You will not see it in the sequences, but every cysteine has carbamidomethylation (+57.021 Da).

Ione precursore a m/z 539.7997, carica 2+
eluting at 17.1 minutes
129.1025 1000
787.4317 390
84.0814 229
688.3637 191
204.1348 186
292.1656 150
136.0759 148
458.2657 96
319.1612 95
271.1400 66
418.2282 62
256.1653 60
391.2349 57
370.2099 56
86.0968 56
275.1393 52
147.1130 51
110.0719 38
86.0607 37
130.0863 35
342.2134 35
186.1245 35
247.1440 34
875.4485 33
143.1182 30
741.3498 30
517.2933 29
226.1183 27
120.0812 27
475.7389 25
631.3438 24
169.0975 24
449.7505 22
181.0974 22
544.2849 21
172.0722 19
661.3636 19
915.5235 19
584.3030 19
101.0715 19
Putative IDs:
1) YKVGNVVDGK	very strong
Modified residues: none
Formula: C48H79N13O15
Calculated mass: 1077.5819 Da
Precursor mass error: +2.8 ppm
Share of listed intensity explained: 86%
Backbone bonds with an ion: 9 of 9
Protein's organism: Anaerostipes caccae
Observed mass: 1077.585 Da
Peak annotations:
129.1025 1000 y1-H2O
787.4317 390 y8
84.0814 229 imm. K-NH3
688.3637 191 y7
204.1348 186 y2
292.1656 150 b2
136.0759 148 imm. Y
458.2657 96 y9++
319.1612 95 y3
271.1400 66 int VGN
418.2282 62 y4
256.1653 60 ?
391.2349 57 b3
370.2099 56 int VGNV
86.0968 56 ?
275.1393 52 b2-NH3
147.1130 51 y1
110.0719 38 ?
86.0607 37 ?
130.0863 35 y1-NH3
342.2134 35 ?
186.1245 35 y2-H2O
247.1440 34 ?
875.4485 33 b8
143.1182 30 ?
741.3498 30 ?
517.2933 29 y5
226.1183 27 ?
120.0812 27 ?
475.7389 25 ?
631.3438 24 y6
169.0975 24 ?
449.7505 22 y9-NH3++
181.0974 22 ?
544.2849 21 b5-H2O
172.0722 19 int GN
661.3636 19 b6
915.5235 19 y9
584.3030 19 ?
101.0715 19 ?

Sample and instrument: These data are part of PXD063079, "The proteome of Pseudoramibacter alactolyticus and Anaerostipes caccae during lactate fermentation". Species in the dataset: Anaerostipes caccae and Pseudoramibacter alactolyticus. Sample conditions: material: cells; time: mid-exponential phase. The protease used was trypsin. Tandem mass spectra were obtained on Q Exactive by means of HCD fragmentation.